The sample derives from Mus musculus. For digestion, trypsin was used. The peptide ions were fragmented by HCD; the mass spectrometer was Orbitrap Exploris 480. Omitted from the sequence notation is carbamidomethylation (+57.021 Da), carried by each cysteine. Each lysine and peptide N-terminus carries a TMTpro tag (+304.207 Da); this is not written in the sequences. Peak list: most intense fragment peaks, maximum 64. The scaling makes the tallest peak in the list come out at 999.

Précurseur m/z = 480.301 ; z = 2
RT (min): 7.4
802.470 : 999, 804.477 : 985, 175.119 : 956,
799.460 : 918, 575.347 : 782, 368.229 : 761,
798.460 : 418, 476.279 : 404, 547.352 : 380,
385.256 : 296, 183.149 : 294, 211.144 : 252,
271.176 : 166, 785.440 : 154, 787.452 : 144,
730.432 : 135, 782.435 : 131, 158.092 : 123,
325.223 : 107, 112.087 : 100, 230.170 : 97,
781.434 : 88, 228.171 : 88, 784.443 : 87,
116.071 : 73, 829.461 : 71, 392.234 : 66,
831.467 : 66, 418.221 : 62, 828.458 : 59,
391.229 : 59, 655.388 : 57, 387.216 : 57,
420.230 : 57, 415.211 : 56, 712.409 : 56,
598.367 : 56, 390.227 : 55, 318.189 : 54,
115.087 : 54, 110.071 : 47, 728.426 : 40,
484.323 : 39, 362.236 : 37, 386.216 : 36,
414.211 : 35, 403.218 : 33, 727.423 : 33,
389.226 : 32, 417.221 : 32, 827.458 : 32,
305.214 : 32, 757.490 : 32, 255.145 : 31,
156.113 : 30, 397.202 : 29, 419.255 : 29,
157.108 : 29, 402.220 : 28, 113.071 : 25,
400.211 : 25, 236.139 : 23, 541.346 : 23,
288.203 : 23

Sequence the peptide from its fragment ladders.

Precursor neutral mass is 958.587 Da (m/z 480.301, charge state 2+).

From the C-terminus, the y series, with water plus one proton (19.018) as its origin:
y1 175.119: +156.101 = R
y2 288.203: +113.084 = L/I
y3 385.256: +97.053 = P
y4 484.323: +99.067 = V
y5 541.346: +57.023 = G
y6 598.367: +57.021 = G
MH+ minus the last y ion: 361.23 = G with the terminal +304.21

For the b series, read from the N-terminus and start from a proton (1.007):
b1 362.236: +361.229 = G with the terminal +304.21
b2 419.255: +57.019 = G
b3 476.279: +57.024 = G
b4 575.347: +99.068 = V
Interval from the last b ion to the full peptide (MH+ less H2O): 366.24 = unidentified residues

The sequence assigned to this spectrum is GGGVPLR, and its computed mass is 958.588 Da. The steps do not tell L from I, so the letters chosen there are not shown by the ladders.

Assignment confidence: almost certain, 98%
Assigned peaks: y(1) 175.119, y(2) 288.203, y(3) 385.256, y(4) 484.323, y(5) 541.346, y(5)++ 271.176, y(6) 598.367, b(1) 362.236, b(2) 419.255, b(3) 476.279, b(4) 575.347, y(1)-H2O 157.108, y(1)-NH3 158.092, y(3)-NH3 368.229, a(4) 547.352, immonium R-NH3 112.087, whole tag 305.214